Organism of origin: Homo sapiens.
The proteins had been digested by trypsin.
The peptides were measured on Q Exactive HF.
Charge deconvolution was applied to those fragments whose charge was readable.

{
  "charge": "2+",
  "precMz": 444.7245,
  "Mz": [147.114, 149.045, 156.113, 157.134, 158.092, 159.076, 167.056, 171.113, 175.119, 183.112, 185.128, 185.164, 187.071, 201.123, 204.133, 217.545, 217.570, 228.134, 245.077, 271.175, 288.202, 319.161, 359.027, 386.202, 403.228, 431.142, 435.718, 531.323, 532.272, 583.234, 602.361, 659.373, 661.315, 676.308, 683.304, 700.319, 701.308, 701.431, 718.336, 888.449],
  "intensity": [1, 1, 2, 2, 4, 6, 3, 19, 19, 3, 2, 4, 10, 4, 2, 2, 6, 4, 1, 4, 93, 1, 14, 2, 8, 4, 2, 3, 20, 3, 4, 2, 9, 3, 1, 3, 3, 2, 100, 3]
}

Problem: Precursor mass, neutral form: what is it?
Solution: By the relation M = (m/z − 1.00728) × 2, M is 887.434 Da.

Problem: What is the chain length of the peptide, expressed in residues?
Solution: 8 residues long.

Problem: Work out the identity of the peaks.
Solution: 718.336 -> y6, 288.202 -> y2, 532.272 -> y4, 171.113 -> b2, 175.119 -> y1, 187.071 -> GE internal, 661.315 -> y5, 403.228 -> y3, 159.076 -> GE-CO internal, 228.134 -> b3, 271.175 -> y2-NH3, 158.092 -> y1-NH3, 431.142 -> GEED internal, 700.319 -> y6-H2O, 583.234 -> b6-H2O, 701.308 -> y6-NH3, 386.202 -> y3-NH3, 435.718 -> precursor-H2O 2+, 245.077 -> ED internal

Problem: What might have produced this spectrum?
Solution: GLGEEDIR
Match probability: 0.99
Other contenders: none in contention

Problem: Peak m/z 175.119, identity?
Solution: The annotation at m/z 175.119 is y1, which stands for the last residue (R), charge 1+.

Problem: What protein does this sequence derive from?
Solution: Atypical kinase COQ8B, mitochondrial (COQ8B, Q96D53), residues 53 to 60.

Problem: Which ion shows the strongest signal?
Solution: The peak at m/z 718.336 is y6: the last 6 residues (GEEDIR), charge 1+.

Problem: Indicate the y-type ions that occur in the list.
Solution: y1, y2, y3, y4, y5 and y6.